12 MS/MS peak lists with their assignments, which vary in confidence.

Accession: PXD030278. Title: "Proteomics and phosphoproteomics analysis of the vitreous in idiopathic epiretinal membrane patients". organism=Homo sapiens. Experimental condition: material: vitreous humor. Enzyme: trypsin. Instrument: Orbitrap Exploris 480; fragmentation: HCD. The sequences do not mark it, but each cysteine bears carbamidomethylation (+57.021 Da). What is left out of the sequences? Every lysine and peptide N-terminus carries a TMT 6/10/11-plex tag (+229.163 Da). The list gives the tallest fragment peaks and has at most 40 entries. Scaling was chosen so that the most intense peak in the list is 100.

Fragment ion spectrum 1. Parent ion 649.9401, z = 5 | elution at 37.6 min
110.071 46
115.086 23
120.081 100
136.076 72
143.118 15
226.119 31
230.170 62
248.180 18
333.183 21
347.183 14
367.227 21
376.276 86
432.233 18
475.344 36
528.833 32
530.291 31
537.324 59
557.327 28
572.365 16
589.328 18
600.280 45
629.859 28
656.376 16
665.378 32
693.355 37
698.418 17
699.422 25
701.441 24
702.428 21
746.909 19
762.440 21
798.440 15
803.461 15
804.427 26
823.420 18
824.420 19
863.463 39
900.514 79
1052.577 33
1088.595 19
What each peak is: y1 at 376.276 | y5 2+ at 528.833 | y7 2+ at 629.859 | y8 2+ at 665.378 | y9 2+ at 746.909 | y10 2+ at 804.427 | b1 at 367.227 | b2 at 530.291 | b3 at 693.355 | b3 2+ at 347.183 | b5 at 863.463 | b5 2+ at 432.233 | y8-H2O 2+ at 656.376 | imm H at 110.071 | imm Y at 136.076 | intact tag at 230.170
Top candidate: HYYIGIIETTW(+31.99)DYASDHGEKK
Probability: 80%

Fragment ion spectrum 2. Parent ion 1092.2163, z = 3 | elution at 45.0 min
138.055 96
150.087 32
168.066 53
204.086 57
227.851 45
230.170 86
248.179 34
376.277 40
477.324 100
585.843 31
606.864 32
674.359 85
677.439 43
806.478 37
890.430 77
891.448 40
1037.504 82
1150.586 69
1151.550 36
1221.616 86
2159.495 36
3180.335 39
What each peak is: y1 at 376.277 | y2 at 477.324 | y4 at 677.439 | y5 at 806.478 | b4 at 674.359 | b6 at 890.430 | b7 at 1037.504 | b8 at 1150.586 | b9 at 1221.616 | intact tag at 230.170
Top candidate: LSEN(+0.98)TDFLAPGVSSFTDSNQQESITK
Probability: 85%
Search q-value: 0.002
Species: Homo sapiens
Order taken from the database: L1-N4, T5-D6, P10-Q21, S23-I24

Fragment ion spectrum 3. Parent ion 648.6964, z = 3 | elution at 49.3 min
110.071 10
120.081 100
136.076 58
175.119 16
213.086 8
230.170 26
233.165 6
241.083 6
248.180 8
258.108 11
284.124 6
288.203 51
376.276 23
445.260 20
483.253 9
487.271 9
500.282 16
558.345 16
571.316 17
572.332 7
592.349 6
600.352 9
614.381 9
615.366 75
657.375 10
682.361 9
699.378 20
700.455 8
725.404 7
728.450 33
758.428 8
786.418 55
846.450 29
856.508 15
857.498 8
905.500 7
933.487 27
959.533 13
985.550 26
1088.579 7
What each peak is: y1 at 175.119 | y2 at 288.203 | y4 at 500.282 | y5 at 571.316 | y6 at 699.378 | y7 at 846.450 | y8 at 959.533 | y9 at 1088.579 | b2 at 445.260 | b3 at 558.345 | b4 at 615.366 | b5 at 728.450 | b6 at 856.508 | b7 at 985.550 | y4-NH3 at 483.253 | a5 at 700.455 | internal PD at 213.086 | internal QE at 258.108 | internal APD at 284.124 | imm F at 120.081 | intact tag at 230.170
Top candidate: SQLGLQELFQAPDLR
Probability: 99%
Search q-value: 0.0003
Species: Homo sapiens
Cleavage: one end was not made by the enzyme
Order taken from the database: S1-Q2, P12-D13

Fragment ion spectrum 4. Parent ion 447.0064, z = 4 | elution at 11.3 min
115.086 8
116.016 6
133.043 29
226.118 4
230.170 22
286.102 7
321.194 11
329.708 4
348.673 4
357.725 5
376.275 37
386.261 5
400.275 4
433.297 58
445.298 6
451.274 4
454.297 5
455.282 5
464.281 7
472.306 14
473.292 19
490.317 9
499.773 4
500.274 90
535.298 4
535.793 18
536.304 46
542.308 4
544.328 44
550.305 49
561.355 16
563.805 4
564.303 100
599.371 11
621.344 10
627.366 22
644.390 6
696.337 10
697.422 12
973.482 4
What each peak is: y1 at 376.275 | y2 at 433.297 | y3 at 561.355 | y4 2+ at 329.708 | b2 at 400.275 | b5 2+ at 357.725 | b8 2+ at 500.274 | b9 2+ at 535.793 | b10 2+ at 564.303 | y3-NH3 at 544.328 | y4-NH3 2+ at 321.194 | b5-NH3 at 697.422 | internal PQ at 226.118 | internal P(+15.99)GD at 286.102 | intact tag at 230.170
Top candidate: GLTGRP(+15.99)GDAGPQGK
Probability: 70%

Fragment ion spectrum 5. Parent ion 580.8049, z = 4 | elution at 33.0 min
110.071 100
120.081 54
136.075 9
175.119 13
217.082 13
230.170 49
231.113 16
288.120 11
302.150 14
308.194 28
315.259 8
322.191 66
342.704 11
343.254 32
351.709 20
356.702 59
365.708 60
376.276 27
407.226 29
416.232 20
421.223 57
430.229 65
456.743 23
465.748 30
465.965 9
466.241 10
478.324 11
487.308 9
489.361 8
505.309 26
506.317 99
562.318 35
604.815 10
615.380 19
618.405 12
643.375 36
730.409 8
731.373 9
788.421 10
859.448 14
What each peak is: y1 at 175.119 | y9 2+ at 604.815 | y12 2+ at 731.373 | b3 at 562.318 | b5 at 788.421 | b6 at 859.448 | imm H at 110.071 | imm F at 120.081 | imm Y at 136.075 | intact tag at 230.170
Top candidate: FQGPEAGPVHLFTTYDRR
Probability: 45%

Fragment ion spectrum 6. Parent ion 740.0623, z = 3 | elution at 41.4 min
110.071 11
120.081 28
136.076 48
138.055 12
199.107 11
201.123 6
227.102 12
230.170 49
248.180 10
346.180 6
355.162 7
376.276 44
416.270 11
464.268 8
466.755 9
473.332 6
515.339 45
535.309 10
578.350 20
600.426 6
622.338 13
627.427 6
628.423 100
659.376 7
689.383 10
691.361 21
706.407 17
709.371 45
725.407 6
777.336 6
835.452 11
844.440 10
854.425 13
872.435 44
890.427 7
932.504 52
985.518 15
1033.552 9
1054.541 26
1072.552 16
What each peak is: y1 at 376.276 | y2 at 578.350 | y3 at 706.407 | y4 at 835.452 | y5 at 932.504 | y5 2+ at 466.755 | y6 at 1033.552 | b2 at 464.268 | b3 at 535.309 | b4 at 622.338 | b5 at 709.371 | b6 at 872.435 | b7 at 985.518 | b8 at 1072.552 | y3-NH3 at 689.383 | b5-H2O at 691.361 | b6-H2O at 854.425 | b8-H2O at 1054.541 | a6 at 844.440 | internal TP at 199.107 | internal LS at 201.123 | internal PE at 227.102 | internal PEQ at 355.162 | imm Y at 136.076 | intact tag at 230.170
Top candidate: YAASSYLSLTPEQW(+15.99)K
Probability: 90%
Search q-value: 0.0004
Order taken from the database: Y1-A2

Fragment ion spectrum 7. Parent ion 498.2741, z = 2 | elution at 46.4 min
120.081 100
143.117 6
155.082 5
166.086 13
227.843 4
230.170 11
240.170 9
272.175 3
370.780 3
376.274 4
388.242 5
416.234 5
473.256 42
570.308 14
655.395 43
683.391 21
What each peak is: y1 at 166.086 | b2 at 416.234 | b3 at 473.256 | b4 at 570.308 | b5 at 683.391 | a2 at 388.242 | a5 at 655.395 | internal GP at 155.082 | imm F at 120.081 | intact tag at 230.170
Top candidate: GEGPIFF
Probability: 99%
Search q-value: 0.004
Species: Homo sapiens
Cleavage: one end was not made by the enzyme
Order taken from the database: G1-E2

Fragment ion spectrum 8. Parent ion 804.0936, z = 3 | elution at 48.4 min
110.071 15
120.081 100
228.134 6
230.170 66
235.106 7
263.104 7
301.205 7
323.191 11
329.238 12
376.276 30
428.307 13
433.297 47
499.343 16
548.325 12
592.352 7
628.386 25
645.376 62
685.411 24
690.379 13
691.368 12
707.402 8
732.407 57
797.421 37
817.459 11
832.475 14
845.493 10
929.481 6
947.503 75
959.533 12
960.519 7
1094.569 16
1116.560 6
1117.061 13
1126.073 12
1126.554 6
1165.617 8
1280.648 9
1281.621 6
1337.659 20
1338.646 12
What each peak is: y1 at 376.276 | y2 at 433.297 | y3 at 548.325 | y4 at 645.376 | y4 2+ at 323.191 | y5 at 732.407 | y6 at 845.493 | y7 at 959.533 | b1 at 329.238 | b2 at 428.307 | b3 at 499.343 | b4 at 628.386 | b5 at 685.411 | b6 at 832.475 | b7 at 947.503 | b8 at 1094.569 | b9 at 1165.617 | b11 at 1337.659 | internal IN at 228.134 | internal FD-CO at 235.106 | internal FD at 263.104 | imm F at 120.081 | intact tag at 230.170
Top candidate: VVAEGFDFAN(+0.98)GINISPDGK via the M+1 peak
Probability: 85%
Species: Homo sapiens
Order taken from the database: N10-G11

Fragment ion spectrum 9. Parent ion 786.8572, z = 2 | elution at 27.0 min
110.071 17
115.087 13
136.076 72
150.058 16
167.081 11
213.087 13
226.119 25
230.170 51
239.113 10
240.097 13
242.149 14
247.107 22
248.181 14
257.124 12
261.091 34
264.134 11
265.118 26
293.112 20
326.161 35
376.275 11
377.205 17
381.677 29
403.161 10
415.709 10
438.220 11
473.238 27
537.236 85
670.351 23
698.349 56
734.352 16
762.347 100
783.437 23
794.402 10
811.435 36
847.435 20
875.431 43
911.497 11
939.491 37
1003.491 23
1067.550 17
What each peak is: y1 at 150.058 | b1 at 377.205 | b2 at 537.236 | b4 at 762.347 | b5 at 875.431 | b6 at 1003.491 | y2-H2O at 261.091 | b2-CH4SO at 473.238 | b4-CH4SO at 698.349 | b5-CH4SO at 811.435 | b6-CH4SO at 939.491 | b7-CH4SO at 1067.550 | a4 at 734.352 | a5 at 847.435 | imm Y at 136.076 | intact tag at 230.170
Top candidate: M(+15.99)CPQLQQYEM
Probability: 99%
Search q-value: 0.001
Species: Homo sapiens
Cleavage: one end was not made by the enzyme
Order taken from the database: P3-Q4, Q7-E9

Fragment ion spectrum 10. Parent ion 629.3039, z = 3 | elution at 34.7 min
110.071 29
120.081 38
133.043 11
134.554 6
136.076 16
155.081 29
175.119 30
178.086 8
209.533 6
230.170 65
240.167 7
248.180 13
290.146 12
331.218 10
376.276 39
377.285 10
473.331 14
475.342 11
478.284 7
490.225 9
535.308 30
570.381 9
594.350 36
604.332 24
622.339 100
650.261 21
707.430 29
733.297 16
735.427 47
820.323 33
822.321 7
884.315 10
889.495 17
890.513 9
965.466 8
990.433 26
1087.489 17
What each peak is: y1 at 175.119 | y2 at 290.146 | y4 at 490.225 | y5 at 650.261 | y7 at 884.315 | b1 at 331.218 | b2 at 478.284 | b3 at 535.308 | b4 at 622.339 | b5 at 735.427 | b7 at 889.495 | y6-CH4SO at 733.297 | y7-CH4SO at 820.323 | y9-CH4SO at 990.433 | y10-CH4SO at 1087.489 | b4-H2O at 604.332 | a5 at 707.430 | internal PG at 155.081 | imm F at 120.081 | imm C(cam) at 133.043 | intact tag at 230.170
Top candidate: TFGSLPGLSM(+15.99)CAEDR
Probability: 95%
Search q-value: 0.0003
Species: Homo sapiens
Cleavage: one end was not made by the enzyme
Order taken from the database: P6-G7, S9-M10, A12-E13

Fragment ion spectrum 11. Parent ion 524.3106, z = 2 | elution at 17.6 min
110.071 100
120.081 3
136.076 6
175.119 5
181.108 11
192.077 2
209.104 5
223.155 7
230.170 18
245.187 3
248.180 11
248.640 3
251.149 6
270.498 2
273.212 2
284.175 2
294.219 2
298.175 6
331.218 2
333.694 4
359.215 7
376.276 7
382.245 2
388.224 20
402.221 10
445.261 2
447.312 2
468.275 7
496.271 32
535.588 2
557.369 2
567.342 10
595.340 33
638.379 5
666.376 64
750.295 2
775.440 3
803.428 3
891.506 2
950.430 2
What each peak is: y2 at 245.187 | y3 at 382.245 | b1 at 359.215 | b2 at 496.271 | b3 at 595.340 | b4 at 666.376 | b4 2+ at 333.694 | b5 at 803.428 | b5 2+ at 402.221 | a1 at 331.218 | a2 at 468.275 | a3 at 567.342 | a4 at 638.379 | a5 at 775.440 | internal AH-CO at 181.108 | internal AH at 209.104 | internal HL-CO at 223.155 | internal HL at 251.149 | imm H at 110.071 | intact tag at 230.170
Top candidate: EHVAHLL
Probability: 90%
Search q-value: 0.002
Species: Homo sapiens
Cleavage: one end was not made by the enzyme
Order taken from the database: none

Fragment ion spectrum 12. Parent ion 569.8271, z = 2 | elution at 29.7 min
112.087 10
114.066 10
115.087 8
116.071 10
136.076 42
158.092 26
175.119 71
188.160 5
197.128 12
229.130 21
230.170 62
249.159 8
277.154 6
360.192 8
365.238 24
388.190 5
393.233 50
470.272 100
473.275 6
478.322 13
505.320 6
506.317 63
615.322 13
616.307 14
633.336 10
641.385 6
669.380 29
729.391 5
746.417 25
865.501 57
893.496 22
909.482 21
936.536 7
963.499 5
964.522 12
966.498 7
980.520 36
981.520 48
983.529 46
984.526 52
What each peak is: y1 at 175.119 | y4 at 470.272 | y5 at 633.336 | y6 at 746.417 | b1 at 393.233 | b2 at 506.317 | b3 at 669.380 | b5 at 893.496 | y1-NH3 at 158.092 | y2-NH3 at 229.130 | y5-H2O at 615.322 | y5-NH3 at 616.307 | y6-NH3 at 729.391 | a1 at 365.238 | a2 at 478.322 | a3 at 641.385 | a5 at 865.501 | internal LY-CO at 249.159 | internal LY at 277.154 | internal LYE(-18.01) at 388.190 | imm R-NH3 at 112.087 | imm Y at 136.076 | intact tag at 230.170
Top candidate: YLYE(-18.01)IAR
Probability: 90%
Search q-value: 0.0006
Order taken from the database: E4-I5